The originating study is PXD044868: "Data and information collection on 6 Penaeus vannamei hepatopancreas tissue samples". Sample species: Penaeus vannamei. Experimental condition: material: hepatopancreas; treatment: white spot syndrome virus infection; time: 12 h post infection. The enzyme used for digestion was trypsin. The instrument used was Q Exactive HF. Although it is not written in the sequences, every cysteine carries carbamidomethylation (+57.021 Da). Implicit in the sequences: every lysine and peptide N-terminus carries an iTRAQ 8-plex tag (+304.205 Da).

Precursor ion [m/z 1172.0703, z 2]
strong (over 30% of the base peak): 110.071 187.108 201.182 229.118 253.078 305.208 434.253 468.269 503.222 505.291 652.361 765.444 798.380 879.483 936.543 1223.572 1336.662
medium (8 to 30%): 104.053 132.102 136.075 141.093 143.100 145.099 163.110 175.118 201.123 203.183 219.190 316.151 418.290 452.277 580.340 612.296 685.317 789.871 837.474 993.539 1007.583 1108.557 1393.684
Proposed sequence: EAFLNNDDLGDSMASVEVL
Estimated confidence: high
PTMs: only the fixed ones; Chemical formula: C93[13C]7H159N24[15N]O37S; Calculated mass: 2342.1255 Da; Error: +0.2 ppm; Intensity explained: 39%; Neutral mass: 2342.126 Da; Specificity: one end was not made by the enzyme
Fragment annotation:
132.102: y1
434.253: b1
505.291: b2
652.361: b3
765.444: b4
879.483: b5
993.539: b6
1108.557: b7
1223.572: b8
1336.662: b9
1393.684: b10
316.151: internal SVE
104.053: Imm-M